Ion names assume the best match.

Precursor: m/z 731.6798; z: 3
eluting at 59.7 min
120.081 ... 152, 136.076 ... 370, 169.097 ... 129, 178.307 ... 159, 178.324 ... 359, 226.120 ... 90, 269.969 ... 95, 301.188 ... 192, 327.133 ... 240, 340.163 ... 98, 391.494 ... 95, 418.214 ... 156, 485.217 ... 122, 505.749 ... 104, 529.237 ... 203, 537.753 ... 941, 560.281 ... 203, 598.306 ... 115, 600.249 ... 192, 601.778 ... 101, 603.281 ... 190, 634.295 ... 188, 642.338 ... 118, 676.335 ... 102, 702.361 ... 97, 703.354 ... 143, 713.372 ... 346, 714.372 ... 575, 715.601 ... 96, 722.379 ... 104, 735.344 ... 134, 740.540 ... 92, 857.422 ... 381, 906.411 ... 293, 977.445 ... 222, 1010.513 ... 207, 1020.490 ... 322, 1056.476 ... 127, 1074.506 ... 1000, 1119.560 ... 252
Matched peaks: 120.081 = imm. F | 136.076 = imm. Y | 169.097 = internal AP | 226.120 = internal PAG | 301.188 = y3+ | 327.133 = internal PND | 340.163 = internal PAGN | 418.214 = b5+ | 529.237 = y11-NH3++ | 537.753 = y11++ | 603.281 = internal PNDIY | 634.295 = y6+ | 735.344 = y7+ | 857.422 = b9+ | 906.411 = y9+ | 977.445 = y10+ | 1020.490 = b10+ | 1056.476 = y11-H2O+ | 1074.506 = y11+ | 1119.560 = b11+
Leading candidate: AGAFAPNDIYVPAGNTGM[Oxidation]EPGK
Certainty: fairly high
Modifications: oxidation on M18 | Molecular formula: C96H145N25O32S | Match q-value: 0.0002 | Neutral mass: 2192.018 Da | Stretches of unproven order: A1-A5, P6-I9, G14-N15, G17-E19, P20-K22

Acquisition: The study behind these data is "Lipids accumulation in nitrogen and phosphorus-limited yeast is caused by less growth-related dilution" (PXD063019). The study's record names Yarrowia lipolytica and Rhodotorula toruloides. Sample details: strain: IFO0880; material: cells; method: label-free data-dependent acquisition, Orbitrap Fusion Lumos. The protease used was trypsin. MS2 fragmentation method: HCD.